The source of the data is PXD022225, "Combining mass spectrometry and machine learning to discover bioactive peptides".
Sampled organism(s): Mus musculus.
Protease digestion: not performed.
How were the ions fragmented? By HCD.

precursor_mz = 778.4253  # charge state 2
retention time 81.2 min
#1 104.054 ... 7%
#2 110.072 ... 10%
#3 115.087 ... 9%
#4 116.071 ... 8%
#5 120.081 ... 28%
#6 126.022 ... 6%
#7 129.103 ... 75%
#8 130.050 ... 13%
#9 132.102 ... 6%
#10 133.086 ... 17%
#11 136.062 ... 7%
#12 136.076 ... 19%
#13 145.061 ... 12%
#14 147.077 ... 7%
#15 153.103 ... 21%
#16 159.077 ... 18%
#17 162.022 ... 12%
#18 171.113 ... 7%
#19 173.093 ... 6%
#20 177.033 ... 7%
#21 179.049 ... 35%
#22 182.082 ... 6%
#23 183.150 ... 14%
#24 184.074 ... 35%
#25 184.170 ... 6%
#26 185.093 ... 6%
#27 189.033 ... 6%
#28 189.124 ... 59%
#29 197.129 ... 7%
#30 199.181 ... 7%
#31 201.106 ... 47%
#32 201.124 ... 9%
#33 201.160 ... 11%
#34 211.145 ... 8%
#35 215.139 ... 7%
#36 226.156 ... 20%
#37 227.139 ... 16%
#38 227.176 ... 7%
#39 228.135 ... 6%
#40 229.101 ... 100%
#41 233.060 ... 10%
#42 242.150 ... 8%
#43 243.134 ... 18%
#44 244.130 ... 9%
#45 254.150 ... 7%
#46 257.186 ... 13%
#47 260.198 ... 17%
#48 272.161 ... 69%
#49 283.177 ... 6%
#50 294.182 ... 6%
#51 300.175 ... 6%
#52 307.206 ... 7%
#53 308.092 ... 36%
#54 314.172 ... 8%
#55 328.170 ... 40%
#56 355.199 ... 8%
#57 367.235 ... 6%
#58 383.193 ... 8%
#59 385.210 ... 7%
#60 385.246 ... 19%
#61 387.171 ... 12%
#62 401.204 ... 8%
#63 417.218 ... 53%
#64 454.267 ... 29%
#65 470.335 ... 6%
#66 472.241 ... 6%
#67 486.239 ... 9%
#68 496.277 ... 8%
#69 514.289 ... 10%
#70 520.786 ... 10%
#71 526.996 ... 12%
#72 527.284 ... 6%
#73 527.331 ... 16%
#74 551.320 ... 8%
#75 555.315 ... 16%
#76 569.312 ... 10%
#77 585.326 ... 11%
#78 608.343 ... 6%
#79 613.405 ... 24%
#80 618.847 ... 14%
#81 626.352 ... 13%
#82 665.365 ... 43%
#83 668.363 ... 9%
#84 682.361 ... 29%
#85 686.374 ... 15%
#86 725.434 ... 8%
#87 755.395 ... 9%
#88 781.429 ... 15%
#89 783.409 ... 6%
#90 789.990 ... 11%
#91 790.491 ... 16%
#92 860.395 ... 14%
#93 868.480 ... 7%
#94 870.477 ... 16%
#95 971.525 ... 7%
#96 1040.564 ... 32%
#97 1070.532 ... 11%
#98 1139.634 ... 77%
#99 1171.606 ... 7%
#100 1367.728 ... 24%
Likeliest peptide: SAILEATPKEVPMVA
Est. probability: 0.99
Modified residues: none; Elemental formula: C69H118N16O22S; Calculated monoisotopic mass: 1554.8327 Da; Mass error: +2.1 ppm; Explained intensity: 37%; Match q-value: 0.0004; Source protein: Ribosome-binding protein 1 (Rrbp1, Q99PL5); Location: 167-181; Precursor neutral mass: 1554.836 Da; Residues the ladder does not order: S1-A2, P8-E10, V14-A15
Annotation: y2 at 189.124, y4 at 417.218, y8 at 870.477, y9 at 971.525, y11 at 1171.606, b2 at 159.077, b3 at 272.161, b4 at 385.246, b5 at 514.289, b6 at 585.326, b7 at 686.374, b10 at 1040.564, b10²⁺ at 520.786, b11 at 1139.634, b12²⁺ at 618.847, b13 at 1367.728, y2-H2O at 171.113, b3-H2O at 254.150, b4-H2O at 367.235, b5-H2O at 496.277, b7-H2O at 668.363, internal LEA at 314.172, internal VPM at 328.170, internal PKE at 355.199, internal PKEV at 454.267, internal PKEVP at 551.320, internal PKEVPM at 682.361, immonium M at 104.054